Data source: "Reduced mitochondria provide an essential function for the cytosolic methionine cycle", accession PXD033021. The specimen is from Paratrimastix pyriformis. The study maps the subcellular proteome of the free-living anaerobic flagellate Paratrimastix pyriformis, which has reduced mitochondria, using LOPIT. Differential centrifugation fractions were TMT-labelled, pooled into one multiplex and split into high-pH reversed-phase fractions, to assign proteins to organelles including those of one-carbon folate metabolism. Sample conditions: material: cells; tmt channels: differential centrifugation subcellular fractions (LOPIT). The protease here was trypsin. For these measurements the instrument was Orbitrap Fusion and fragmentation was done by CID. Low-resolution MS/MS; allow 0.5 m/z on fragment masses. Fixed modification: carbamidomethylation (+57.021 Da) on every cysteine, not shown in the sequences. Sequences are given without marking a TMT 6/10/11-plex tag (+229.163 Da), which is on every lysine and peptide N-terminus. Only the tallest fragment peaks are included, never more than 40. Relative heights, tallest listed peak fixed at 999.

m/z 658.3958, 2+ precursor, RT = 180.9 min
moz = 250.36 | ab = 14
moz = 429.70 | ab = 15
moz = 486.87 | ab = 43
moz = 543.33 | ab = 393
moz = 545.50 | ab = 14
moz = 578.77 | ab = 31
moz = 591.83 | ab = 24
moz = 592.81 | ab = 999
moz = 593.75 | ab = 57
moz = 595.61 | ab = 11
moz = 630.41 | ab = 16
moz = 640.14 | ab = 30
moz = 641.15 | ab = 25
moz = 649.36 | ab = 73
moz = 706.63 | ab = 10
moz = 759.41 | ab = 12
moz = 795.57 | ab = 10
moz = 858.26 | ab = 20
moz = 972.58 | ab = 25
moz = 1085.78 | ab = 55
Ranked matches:
* GFDPIVNLVL, probability 0.90
Mods: only the fixed ones | Chemical formula: C60[13C]4H103N12[15N]O16 | Calculated monoisotopic mass: 1314.7750 Da | Precursor mass error: +1.5 ppm | From protein: U6 snRNA-associated Sm protein LSm7 (PAPYR_1993, A0ABQ8UQI8) | Organism: Paratrimastix pyriformis | Observed mass: 1314.777 Da | Residues whose order the peaks leave open: G1-I5, V9-L10
Peak assignments: prec-H2O 2+ = 649.36, b8 = 1085.78, b7 = 972.58, b6 = 858.26, b5 = 759.41